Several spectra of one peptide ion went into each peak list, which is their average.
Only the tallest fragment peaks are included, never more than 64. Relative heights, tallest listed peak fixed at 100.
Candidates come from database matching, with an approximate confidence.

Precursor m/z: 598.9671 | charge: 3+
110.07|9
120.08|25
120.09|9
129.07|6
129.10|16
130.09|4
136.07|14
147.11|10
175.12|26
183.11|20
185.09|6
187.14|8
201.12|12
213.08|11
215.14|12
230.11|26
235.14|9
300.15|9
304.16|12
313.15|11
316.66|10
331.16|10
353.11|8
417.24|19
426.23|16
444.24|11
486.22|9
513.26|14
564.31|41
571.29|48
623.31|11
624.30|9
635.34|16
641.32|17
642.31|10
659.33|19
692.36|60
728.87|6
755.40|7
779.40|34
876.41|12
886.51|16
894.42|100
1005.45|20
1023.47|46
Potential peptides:
1) TQTLSQLEN(+0.98)SGAFIER (very strong)
Modifications: deamidation on N9 | Elemental formula: C76H123N21O29 | Explained intensity: 77% | Bonds covered: 13 of 15 | Protein: Glycine dehydrogenase (decarboxylating) (gcvP, P33195)
Ions assigned: y1 +R (175.12), y2 +E (304.16), y3 +I (417.24), y4 +F (564.31), y5 +A (635.34), y6 +G (692.36), y7 +S (779.40), y8 +N(+0.98) (894.42), y9 +E (1023.47), b2 +TQ (230.11), b3 +T (331.16), b4 +L (444.24), b6 +SQ (659.33), y8-H2O (876.41), y9-H2O (1005.45), y11-NH3(2+) (624.30), b2-NH3 (213.08), b3-H2O (313.15), b4-H2O (426.23), b5-H2O (513.26), b6-H2O (641.32), internal GA (129.07), internal LS-H2O (183.11), internal TL-CO (187.14), internal LS (201.12), internal TL (215.14), internal QLEN(+0.98) (486.22), immonium F (120.08), b6-H2O iso1 (642.31)

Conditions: Origin (species): Escherichia coli. Fragmentation used: HCD.